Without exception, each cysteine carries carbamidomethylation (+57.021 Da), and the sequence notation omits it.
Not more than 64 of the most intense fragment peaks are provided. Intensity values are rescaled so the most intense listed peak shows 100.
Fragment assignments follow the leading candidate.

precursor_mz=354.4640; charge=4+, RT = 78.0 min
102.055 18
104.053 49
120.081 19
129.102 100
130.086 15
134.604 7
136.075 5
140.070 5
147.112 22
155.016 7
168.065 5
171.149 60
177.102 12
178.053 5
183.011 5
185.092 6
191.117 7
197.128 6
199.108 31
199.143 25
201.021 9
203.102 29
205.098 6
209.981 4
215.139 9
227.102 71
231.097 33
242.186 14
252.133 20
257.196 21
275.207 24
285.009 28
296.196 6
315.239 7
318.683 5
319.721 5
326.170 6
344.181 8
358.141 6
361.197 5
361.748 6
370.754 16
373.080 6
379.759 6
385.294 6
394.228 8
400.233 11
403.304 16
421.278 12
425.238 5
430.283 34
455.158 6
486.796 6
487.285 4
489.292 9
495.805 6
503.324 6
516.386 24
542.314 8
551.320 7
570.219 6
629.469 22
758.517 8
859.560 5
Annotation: 147.112 y1; 275.207 y2; 403.304 y3; 516.386 y4; 629.469 y5; 315.239 y5^2; 758.517 y6; 379.759 y6^2; 859.560 y7; 430.283 y7^2; 495.805 y8^2; 199.143 b2; 296.196 b3; 425.238 b4; 129.102 y1-18; 130.086 y1-17; 257.196 y2-18; 385.294 y3-18; 370.754 y6-18^2; 421.278 y7-18^2; 486.796 y8-18^2; 551.320 y9-18^2; 171.149 a2; 326.170 internal VPE; 344.181 internal TEI; 358.141 internal PEM; 102.055 immonium E; 104.053 immonium M
Peptide call: VVPEMTEILKKK [0.99]
Mods: none; Precursor mass error: +0.3 ppm; Share of listed intensity explained: 56%; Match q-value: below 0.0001; Residues whose order the peaks leave open: none

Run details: Organisms in this study: Homo sapiens and Mus musculus. Proteins were subjected to digestion with trypsin. The peptides were measured on Q Exactive.